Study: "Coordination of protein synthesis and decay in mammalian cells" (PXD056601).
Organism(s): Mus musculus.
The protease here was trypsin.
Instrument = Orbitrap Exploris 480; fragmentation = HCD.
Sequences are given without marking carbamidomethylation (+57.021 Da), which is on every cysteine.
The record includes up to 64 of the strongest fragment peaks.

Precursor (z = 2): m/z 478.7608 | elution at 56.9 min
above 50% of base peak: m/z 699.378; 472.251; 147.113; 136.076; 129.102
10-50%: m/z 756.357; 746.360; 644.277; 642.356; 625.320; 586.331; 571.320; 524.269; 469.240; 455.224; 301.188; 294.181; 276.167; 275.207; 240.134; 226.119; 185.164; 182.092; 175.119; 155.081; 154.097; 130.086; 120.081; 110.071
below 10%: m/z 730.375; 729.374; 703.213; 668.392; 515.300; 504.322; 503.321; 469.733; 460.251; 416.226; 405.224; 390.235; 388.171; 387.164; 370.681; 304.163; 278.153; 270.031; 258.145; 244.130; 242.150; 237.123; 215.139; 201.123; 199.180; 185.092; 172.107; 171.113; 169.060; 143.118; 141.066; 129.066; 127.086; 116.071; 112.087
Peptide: GSLGAVPAER, probability 99%
Elemental formula: C40H69N13O14
Intensity explained: 23%
Bonds covered: 6 of 9
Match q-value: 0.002
Source protein: Protein prenyltransferase alpha subunit repeat containing 1 (Ptar1, A0A494B9V8)
Organism: Mus musculus
Stretches of unproven order: G1-L3, P7-A8
Annotation:
| m/z | ion |
|---|---|
| 699.378 | y7 |
| 472.251 | y4 |
| 175.119 | y1 |
| 571.320 | y5 |
| 642.356 | y6 |
| 240.134 | b3-H2O |
| 455.224 | y4-NH3 |
| 242.150 | int LGA |
| 112.087 | immonium R-NH3 |
| 258.145 | b3 |
| 304.163 | y2 |